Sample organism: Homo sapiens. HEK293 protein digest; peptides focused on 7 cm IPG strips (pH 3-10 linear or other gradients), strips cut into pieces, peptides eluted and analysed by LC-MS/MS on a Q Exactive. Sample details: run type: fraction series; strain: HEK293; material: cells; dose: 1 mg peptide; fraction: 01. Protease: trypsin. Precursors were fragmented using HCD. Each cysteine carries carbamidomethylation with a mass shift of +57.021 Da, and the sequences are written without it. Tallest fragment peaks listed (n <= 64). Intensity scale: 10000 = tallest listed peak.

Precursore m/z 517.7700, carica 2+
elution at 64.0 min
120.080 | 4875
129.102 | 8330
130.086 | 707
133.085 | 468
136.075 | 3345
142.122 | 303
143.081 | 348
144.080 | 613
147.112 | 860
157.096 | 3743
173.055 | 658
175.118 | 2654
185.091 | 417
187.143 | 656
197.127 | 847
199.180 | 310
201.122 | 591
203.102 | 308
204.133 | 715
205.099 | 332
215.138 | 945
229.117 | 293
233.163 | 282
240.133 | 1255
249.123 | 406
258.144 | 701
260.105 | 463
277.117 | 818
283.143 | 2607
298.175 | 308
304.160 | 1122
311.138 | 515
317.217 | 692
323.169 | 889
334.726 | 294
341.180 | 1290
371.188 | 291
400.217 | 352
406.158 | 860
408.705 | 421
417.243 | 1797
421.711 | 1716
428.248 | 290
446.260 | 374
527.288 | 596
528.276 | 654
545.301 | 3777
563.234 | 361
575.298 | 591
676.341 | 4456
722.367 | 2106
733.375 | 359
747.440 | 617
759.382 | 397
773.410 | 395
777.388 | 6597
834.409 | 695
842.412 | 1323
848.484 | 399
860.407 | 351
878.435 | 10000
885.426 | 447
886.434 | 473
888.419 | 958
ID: (carb)-ITTMQLER - 90%
Modified residues: carbamylation on the N-terminus; Precursor error: +2.7 ppm; Protein match: Eukaryotic translation initiation factor 3 subunit A (EIF3A, Q14152); Position in protein: 733-740; Measured neutral mass: 1033.525 Da; Residues the ladder does not order: none
Peak annotations:
878.435: y7
129.102: a1
777.388: y6
676.341: y5
545.301: y4
157.096: b1
175.118: y1
417.243: y3
341.180: b3-H2O
240.133: b2-H2O
304.160: y2
258.144: b2
528.276: y4-NH3
527.288: y4-H2O
260.105: internal-MQ
185.091: internal-TT-H2O
759.382: y6-H2O
400.217: y3-NH3
860.407: b7
203.102: internal-TT
371.188: internal-QLE